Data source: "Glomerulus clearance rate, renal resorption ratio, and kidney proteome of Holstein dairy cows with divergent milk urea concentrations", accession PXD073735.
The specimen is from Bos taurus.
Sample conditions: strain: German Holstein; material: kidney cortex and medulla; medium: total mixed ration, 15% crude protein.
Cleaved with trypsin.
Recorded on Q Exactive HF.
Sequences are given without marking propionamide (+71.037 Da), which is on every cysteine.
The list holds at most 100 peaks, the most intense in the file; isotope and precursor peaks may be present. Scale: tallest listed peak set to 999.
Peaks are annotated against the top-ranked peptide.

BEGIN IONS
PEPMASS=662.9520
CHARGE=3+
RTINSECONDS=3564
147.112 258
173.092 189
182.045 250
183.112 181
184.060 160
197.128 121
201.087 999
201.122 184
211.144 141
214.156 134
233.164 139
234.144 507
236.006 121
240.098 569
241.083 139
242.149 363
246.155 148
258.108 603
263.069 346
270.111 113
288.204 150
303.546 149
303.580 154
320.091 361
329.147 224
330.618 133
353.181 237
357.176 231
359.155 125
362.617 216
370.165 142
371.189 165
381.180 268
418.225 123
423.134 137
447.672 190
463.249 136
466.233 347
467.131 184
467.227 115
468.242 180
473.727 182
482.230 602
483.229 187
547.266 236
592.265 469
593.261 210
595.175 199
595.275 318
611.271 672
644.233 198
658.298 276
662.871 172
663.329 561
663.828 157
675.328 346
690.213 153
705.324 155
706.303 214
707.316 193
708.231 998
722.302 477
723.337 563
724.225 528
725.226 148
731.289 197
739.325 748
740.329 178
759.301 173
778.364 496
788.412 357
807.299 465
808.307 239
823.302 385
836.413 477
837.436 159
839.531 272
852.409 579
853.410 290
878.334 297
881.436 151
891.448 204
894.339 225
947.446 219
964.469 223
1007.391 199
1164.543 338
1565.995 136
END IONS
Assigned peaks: y1 +K 147.11, y2 +S 234.14, y4 +TM 466.23, y5 +E 595.28, y6 +Q 723.34, y7 +L 836.41, y8 +Q 964.47, y9^2 +E 547.27, y10 +A 1164.54, b2 +DM(ox) 263.07, b3 +G 320.09, b4 +M(ox) 467.13, b5 +Q 595.18, b6 +E 724.23, b7 +V 823.30, b8 +A 894.34, y6-H2O 705.32, y6-NH3 706.30, y8-NH3 947.45, y8-H2O^2 473.73, b7-CH4SO 759.30, int(AEQ) 329.15, int(EQL-H2O) 353.18, int(QEV) 357.18, int(QET) 359.16, int(EQL) 371.19, b6 M+1 725.23
What it could be:
1. DM(ox)GM(ox)QEVAEQLQETMSK [strong, 90%]
2. DM(ox)GMQEVAEQLQETM(ox)SK [very weak, 5%]
Modified residues: oxidation on M2 and oxidation on M4
Formula: C78H131N21O33S3
Mass error: -1.9 ppm
Backbone bonds with an ion: 14 of 16
Protein match: Apoptosis-associated speck-like protein containing a CARD (PYCARD, Q8HXK9)
Position in protein: 75-91
Organism: Bos taurus
Neutral mass: 1985.834 Da
Residues whose order the peaks leave open: D1-M2, T14-M15